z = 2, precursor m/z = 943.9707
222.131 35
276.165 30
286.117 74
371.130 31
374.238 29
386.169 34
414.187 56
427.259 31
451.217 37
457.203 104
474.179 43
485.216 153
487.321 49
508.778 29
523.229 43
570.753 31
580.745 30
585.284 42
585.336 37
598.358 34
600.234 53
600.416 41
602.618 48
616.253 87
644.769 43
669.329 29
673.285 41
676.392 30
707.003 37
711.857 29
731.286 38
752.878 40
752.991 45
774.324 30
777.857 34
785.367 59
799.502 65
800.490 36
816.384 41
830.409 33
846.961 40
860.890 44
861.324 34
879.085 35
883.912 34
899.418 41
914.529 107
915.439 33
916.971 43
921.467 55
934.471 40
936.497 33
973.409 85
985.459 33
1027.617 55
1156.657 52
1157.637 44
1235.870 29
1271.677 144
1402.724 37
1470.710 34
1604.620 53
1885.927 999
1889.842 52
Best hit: GPMQAMN[Deamidated]EIDAQLLLNK
Conf.: very high
Formula: C80H135N21O27S2
Theoretical neutral mass: 1885.9278 Da
Precursor mass error: -0.5 ppm
Cleavages seen: 11 of 16
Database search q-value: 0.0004
Protein match: Equatorin (Eqtn, Q9D9V2)
Protein positions: 315-331
Precursor neutral mass: 1885.927 Da
Peak identities: 286.117 [b3+]; 374.238 [y3+]; 414.187 [b4+]; 485.216 [b5+]; 487.321 [y4+]; 600.416 [y5+]; 616.253 [b6+]; 731.286 [b7+]; 799.502 [y7+]; 914.529 [y8+]; 973.409 [b9+]; 1027.617 [y9+]; 1156.657 [y10+]; 1271.677 [y11+]; 1402.724 [y12+]

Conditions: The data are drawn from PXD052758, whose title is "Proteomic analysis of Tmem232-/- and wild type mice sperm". The sample under study is from Mus musculus. Sample details: material: sperm from caudal epididymis; time: 8 weeks old; multiplexed genotypes: Tmem232 knockout and wild type. Cleavage enzyme: trypsin. The mass spectrometer used for acquisition was timsTOF Pro. Note that fragments of known charge are reported as if singly charged.